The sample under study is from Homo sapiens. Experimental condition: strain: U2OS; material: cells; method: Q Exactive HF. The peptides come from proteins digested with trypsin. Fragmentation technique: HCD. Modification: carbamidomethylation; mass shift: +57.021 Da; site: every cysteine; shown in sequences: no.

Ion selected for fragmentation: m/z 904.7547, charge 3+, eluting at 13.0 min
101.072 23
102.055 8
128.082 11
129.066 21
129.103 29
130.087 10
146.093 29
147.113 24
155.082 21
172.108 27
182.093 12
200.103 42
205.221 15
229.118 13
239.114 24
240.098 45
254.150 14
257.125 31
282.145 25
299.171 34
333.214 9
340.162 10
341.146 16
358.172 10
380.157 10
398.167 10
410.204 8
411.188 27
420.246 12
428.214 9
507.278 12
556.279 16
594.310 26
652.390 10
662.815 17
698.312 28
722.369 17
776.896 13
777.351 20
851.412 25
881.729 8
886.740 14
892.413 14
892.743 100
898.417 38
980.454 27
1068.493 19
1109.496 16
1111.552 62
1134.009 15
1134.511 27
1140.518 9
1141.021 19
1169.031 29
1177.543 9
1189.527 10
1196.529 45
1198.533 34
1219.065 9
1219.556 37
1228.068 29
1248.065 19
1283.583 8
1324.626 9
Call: EQSKQAVEMKNDKSEEEQSSSSVK [0.90]
Modified residues: none
Elemental formula: C108H182N32O47S
Monoisotopic mass: 2711.2556 Da
Precursor mass error: -4.9 ppm
Bonds covered: 12 of 23
Taxon: Homo sapiens
Measured neutral mass: 2711.242 Da
Order taken from the database: E1-K10, N11-D12, S22-V23
Ion assignments: 101.07 [Imm-Q] | 102.06 [a1] | 129.10 [y1-H2O] | 130.09 [y1-NH3] | 147.11 [y1] | 240.10 [b2-H2O] | 299.17 [internal QAV] | 333.21 [y3] | 358.17 [internal KND] | 420.25 [y4] | 428.21 [internal QAVE] | 507.28 [y5] | 594.31 [y6] | 662.82 [y12^2] | 722.37 [y7] | 777.35 [y14^2] | 851.41 [y8] | 980.45 [y9] | 1109.50 [y10] | 1196.53 [y11] | 1283.58 [b23^2] | 1324.63 [y12]